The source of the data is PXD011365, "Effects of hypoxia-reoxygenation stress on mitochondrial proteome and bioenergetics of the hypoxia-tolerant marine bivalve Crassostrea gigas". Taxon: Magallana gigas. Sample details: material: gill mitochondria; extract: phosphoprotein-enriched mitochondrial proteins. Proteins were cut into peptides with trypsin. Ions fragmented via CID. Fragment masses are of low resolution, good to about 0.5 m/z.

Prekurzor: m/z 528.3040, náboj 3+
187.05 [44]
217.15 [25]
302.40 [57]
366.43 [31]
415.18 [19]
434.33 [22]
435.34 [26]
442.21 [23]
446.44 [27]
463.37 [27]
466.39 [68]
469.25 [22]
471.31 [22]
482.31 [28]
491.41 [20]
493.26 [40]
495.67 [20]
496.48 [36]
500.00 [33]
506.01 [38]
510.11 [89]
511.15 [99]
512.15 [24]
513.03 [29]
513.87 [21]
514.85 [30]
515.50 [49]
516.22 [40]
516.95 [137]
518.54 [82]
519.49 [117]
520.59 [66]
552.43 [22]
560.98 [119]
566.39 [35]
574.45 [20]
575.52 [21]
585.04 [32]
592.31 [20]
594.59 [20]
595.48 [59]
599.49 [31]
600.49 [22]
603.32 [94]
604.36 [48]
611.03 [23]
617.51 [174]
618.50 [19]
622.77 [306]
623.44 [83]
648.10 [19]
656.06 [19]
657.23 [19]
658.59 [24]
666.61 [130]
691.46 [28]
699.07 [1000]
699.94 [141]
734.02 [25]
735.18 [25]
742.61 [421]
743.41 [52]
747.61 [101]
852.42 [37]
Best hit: VSYIEFLKPFALR [high]
Chemical formula: C78H119N17O18; Calculated mass: 1581.8919 Da; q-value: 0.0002; Observed mass: 1581.890 Da
Fragment annotation: 699.07 (y11++); 742.61 (y12++); 617.51 (y10++); 560.98 (y9++); 603.32 (y5+); 604.36 (y5+ isotope); 187.05 (b2+); 852.42 (b7+); 496.48 (y8++); 366.43 (y6++); 463.37 (b4+); 592.31 (b5+)